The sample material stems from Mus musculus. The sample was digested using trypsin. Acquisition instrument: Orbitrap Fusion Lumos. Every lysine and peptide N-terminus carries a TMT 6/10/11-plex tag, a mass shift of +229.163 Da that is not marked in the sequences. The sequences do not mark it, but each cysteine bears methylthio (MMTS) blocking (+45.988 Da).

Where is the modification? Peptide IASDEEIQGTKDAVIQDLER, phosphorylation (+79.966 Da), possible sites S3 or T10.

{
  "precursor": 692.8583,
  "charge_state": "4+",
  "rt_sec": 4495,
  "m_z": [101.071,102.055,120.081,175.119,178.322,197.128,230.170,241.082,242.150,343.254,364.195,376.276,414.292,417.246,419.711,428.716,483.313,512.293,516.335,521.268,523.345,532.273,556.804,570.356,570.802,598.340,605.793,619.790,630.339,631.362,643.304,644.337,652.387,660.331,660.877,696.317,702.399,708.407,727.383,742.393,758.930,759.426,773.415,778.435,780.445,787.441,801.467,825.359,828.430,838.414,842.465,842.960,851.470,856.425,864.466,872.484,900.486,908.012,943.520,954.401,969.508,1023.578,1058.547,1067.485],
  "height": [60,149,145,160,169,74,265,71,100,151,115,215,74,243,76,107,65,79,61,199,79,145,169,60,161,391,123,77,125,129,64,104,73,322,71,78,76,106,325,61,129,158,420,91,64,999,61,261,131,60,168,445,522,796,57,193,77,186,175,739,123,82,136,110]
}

S3 is the site: IAS[Phospho]DEEIQGTKDAVIQDLER. Checked against y12++ at 787.441, y13++ at 851.470 and b6 at 954.401: S3 fits, no fit for T10.

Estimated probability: 99%
Peak labels:
101.071 imm. Q
102.055 imm. E
175.119 y1
230.170 cleaved tag
242.150 internal IQ
343.254 b1
414.292 b2
417.246 y3
483.313 b3-H3PO4
516.335 internal GTK
521.268 y9-NH3++
532.273 y4
598.340 b4-H3PO4
631.362 internal GTKD
643.304 y5-NH3
660.331 y5
696.317 b4
708.407 y10++
727.383 b5-H3PO4
758.930 y11++
759.426 y11++ iso1
773.415 y6
778.435 y12-H2O++
787.441 y12++
825.359 b5
842.465 y13-H2O++
842.960 y13-NH3++
851.470 y13++
856.425 b6-H3PO4
864.466 b12-H3PO4++
872.484 y7
908.012 y14++
943.520 y8
954.401 b6
969.508 b7-H3PO4
1058.547 y9
1067.485 b7